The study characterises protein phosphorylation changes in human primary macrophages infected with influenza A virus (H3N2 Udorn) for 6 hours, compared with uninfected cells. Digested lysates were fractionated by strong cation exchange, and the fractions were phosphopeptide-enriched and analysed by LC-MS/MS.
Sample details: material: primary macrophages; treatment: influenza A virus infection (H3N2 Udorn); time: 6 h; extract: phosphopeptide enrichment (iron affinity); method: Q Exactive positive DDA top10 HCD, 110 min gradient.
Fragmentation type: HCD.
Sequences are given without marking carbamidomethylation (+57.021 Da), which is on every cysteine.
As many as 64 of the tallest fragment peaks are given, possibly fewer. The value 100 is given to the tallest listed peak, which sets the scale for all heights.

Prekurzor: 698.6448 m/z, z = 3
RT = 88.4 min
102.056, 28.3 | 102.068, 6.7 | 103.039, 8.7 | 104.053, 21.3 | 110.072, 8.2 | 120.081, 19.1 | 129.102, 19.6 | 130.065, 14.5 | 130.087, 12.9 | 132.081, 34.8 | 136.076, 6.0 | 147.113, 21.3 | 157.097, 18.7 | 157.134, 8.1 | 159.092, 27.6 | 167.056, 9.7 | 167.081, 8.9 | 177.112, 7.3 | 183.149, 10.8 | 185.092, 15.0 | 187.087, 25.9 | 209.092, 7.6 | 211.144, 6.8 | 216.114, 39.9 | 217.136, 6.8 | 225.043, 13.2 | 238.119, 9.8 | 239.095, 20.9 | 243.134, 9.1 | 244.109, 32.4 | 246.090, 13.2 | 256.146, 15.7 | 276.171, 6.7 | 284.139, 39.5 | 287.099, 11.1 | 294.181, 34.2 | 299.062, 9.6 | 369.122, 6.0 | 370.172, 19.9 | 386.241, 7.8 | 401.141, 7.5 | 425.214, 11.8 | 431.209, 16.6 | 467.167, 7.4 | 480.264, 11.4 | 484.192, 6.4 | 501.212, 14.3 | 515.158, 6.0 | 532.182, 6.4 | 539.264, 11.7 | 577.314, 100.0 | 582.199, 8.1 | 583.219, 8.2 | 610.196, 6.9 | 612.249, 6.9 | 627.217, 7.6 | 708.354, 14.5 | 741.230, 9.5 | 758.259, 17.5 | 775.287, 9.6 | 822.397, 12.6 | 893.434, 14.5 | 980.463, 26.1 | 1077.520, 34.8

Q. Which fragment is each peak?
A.
147.113,y1
294.181,y2
480.264,y3
577.314,y4
708.354,y5
822.397,y6
893.434,y7
980.463,y8
1077.520,y9
539.264,y9^2+
244.109,b2
775.287,b7
129.102,y1-H2O
130.087,y1-NH3
276.171,y2-H2O
627.217,b6-NH3
758.259,b7-NH3
216.114,a2
157.097,internal-PS-CO
167.081,internal-PS-H2O
185.092,internal-PS
243.134,internal-LE
246.090,internal-NM
256.146,internal-PW-CO
284.139,internal-PW
287.099,internal-NGD
370.172,internal-PSAN
401.141,internal-NGDN
431.209,internal-PWF
501.212,internal-PSANM
102.056,imm(E)
104.053,imm(M)
120.081,imm(F)
159.092,imm(W)

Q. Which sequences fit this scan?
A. GWNGDNMLEPSANMPWFK (very high, 99%)

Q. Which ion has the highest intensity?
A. m/z 577.314: y4, the last 4 residues (PWFK), charge 1+.

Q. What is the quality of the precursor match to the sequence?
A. The calculated m/z equals 698.6451; accordingly, the error equals -0.5 ppm.

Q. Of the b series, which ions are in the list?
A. b2 and b7.

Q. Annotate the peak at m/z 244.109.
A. Ion b2 is the peak at m/z 244.109: the first 2 residues (GW), charge 1+.